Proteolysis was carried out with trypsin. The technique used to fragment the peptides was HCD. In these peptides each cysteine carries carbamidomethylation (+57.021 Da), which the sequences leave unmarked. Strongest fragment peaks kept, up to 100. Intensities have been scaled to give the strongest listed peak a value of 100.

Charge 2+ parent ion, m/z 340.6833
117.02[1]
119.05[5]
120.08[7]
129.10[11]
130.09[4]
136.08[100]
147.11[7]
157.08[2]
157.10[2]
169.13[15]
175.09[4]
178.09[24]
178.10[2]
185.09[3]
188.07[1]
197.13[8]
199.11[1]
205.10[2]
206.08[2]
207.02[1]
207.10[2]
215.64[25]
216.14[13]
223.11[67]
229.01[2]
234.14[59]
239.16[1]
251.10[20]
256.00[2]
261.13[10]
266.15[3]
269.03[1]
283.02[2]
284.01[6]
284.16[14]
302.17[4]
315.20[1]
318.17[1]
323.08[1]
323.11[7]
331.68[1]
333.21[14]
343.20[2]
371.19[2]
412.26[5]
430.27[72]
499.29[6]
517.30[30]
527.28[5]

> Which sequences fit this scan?
YSPVSK - confident, 99%

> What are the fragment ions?
| m/z | ion |
|---|---|
| 147.11 | y1 |
| 234.14 | y2 |
| 333.21 | y3 |
| 430.27 | y4 |
| 215.64 | y4^2+ |
| 517.30 | y5 |
| 251.10 | b2 |
| 129.10 | y1-18 |
| 130.09 | y1-17 |
| 216.14 | y2-18 |
| 315.20 | y3-18 |
| 412.26 | y4-18 |
| 499.29 | y5-18 |
| 223.11 | a2 |
| 331.68 | prec-18^2+ |
| 157.10 | internal SP-28 |
| 169.13 | internal PV-28 |
| 185.09 | internal SP |
| 197.13 | internal PV |
| 266.15 | internal SPV-18 |
| 284.16 | internal SPV |
| 371.19 | internal SPVS |
| 136.08 | imm(Y) |

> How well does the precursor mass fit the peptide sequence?
The calculated value is m/z 340.6843, and the resulting error is -3.0 ppm.

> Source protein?
Disks large homolog 1 (DLG1, Q12959), residues 447 to 452.